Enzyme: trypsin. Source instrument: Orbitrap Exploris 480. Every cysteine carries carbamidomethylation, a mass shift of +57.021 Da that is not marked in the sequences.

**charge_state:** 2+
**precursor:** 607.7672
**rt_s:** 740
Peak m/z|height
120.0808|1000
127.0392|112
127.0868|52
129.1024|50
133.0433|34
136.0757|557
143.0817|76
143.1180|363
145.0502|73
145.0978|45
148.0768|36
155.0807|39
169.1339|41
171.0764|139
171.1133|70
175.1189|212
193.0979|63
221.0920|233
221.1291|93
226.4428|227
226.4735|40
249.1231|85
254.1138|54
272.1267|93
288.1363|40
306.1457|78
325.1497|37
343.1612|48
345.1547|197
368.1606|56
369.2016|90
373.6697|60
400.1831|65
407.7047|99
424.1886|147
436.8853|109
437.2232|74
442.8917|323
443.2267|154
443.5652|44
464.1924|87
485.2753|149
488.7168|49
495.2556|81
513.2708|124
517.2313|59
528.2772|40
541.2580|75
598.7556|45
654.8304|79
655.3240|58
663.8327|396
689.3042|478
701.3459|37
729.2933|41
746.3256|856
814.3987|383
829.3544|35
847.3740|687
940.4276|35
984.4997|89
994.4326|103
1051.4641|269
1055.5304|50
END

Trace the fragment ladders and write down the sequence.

For precursor m/z 607.7672 and charge 2+: neutral mass 1213.520 Da.

y ions read from the C-terminal end; the starting point is water plus a proton (19.018):
y1 175.1189: +156.1011 = R
y3 464.1924: +289.0735 = a gap that may be C(+57.02) + E (this step gives no order)
y5 689.3042: +225.1118 = a gap that may be P + Q (this step gives no order)
y6 746.3256: +57.0214 = G
y7 847.3740: +101.0484 = T
y8 994.4326: +147.0586 = F
y9 1051.4641: +57.0315 = G
End of the y ladder to MH+: 163.06 = Y

b ions, from the N-terminus, starting at a proton (1.007):
b2 221.0920: +220.0847 = a gap that may be G + Y (this step gives no order)
b3 368.1606: +147.0686 = F

Together the steps give YGFTG[225.1118][289.0735]R, with each open stretch written as its mass.

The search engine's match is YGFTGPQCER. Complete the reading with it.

PQ accounts for the 225.1118 gap (calc. 225.111).
C(+57.02)E accounts for the 289.0735 gap (calc. 289.073).
Peptide mass: 1213.519 Da (calculated).

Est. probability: 99%
Peak annotations: 120.0808 immonium F, 127.0868 int GP-CO, 133.0433 immonium C(cam), 136.0757 immonium Y, 155.0807 int GP, 175.1189 y1, 193.0979 a2, 221.0920 b2, 221.1291 int FT-CO, 249.1231 int FT, 288.1363 int GFT-H2O, 306.1457 int GFT, 345.1547 y5^2, 368.1606 b3, 373.6697 y6^2, 424.1886 y7^2, 464.1924 y3, 488.7168 y8-H2O^2, 517.2313 y9-H2O^2, 598.7556 p-H2O^2, 689.3042 y5, 729.2933 y6-NH3, 746.3256 y6, 829.3544 y7-H2O, 847.3740 y7, 994.4326 y8, 1051.4641 y9